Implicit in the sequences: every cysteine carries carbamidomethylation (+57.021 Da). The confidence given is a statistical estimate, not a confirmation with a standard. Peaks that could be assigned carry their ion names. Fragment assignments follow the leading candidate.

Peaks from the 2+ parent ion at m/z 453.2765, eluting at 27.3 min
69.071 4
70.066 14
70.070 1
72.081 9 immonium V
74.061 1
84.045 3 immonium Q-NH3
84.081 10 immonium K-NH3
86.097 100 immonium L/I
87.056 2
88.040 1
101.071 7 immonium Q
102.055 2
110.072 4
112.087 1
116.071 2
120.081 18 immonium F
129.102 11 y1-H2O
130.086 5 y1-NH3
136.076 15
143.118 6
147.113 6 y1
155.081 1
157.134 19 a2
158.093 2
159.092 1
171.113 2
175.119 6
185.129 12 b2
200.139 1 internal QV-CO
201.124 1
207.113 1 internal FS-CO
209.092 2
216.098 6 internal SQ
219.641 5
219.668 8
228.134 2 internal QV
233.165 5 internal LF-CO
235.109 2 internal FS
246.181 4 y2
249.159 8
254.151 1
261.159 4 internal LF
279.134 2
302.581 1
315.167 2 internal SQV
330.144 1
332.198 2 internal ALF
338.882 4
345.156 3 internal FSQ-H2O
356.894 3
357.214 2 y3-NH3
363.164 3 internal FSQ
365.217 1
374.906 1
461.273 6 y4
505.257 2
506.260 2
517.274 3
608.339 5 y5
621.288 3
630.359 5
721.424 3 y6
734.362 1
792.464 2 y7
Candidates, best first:
1. IALFSQVK: secure
Chemical formula: C43H72N10O11
Theoretical neutral mass: 904.5382 Da
Error: +0.3 ppm
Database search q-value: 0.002
From protein: CTP synthase (PF3D7_1410200, Q8ILZ3)
Location: 249-256
Taxon: Plasmodium falciparum
Neutral mass: 904.538 Da

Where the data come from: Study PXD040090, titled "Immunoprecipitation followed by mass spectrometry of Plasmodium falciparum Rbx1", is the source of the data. The origin of the sample is Plasmodium falciparum 3D7. The sample: genotype: episomal PfRbx1-myc expression; treatment: Myc-Trap immunoprecipitation; extract: anti-Myc immunoprecipitate eluate. For digestion, trypsin was used. MS/MS on Q Exactive HF, fragmentation by HCD.